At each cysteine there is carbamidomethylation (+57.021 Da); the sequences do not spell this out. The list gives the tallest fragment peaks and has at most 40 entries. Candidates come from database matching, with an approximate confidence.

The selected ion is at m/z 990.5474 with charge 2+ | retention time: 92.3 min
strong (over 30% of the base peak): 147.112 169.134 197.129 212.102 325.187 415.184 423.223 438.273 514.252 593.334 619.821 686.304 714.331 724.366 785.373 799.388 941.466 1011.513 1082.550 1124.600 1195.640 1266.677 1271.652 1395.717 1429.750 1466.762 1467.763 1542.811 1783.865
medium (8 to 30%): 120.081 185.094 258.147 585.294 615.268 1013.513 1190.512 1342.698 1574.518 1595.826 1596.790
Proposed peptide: IPNILSAFPFLQEYTVK
How sure: probable
Other candidates: -
Mods: none; Precursor mass error: +1.7 ppm; Explained intensity: 23%; Protein: Glutathione S-transferase A4 (GSTA4, O15217); Position in protein: 171-187; Species: Homo sapiens; Neutral mass: 1979.080 Da; Order not shown by the fragments: I1-N3, P9-V16
Identified fragments: 120.081 = imm F | 147.112 = y1+ | 325.187 = b3+ | 438.273 = b4+ | 1124.600 = y9+ | 1271.652 = y10+ | 1342.698 = y11+ | 1429.750 = y12+ | 1542.811 = y13+
Probably mixed in: VPSTEAEALASSLMGLFEK, 2+, precursor 990.50. Ions: 197.129 = b2+ | 423.223 = y3+ | 514.252 = b5+ | 714.331 = b7+ | 724.366 = y6+ | 1011.513 = y9+ | 1082.550 = y10+ | 1195.640 = y11+ | 1266.677 = y12+ | 1395.717 = y13+ | 1466.762 = y14+ | 1783.865 = y17+

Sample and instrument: Sample: Homo sapiens. The sample was digested using trypsin. MS/MS on Orbitrap Exploris 480, fragmentation by HCD.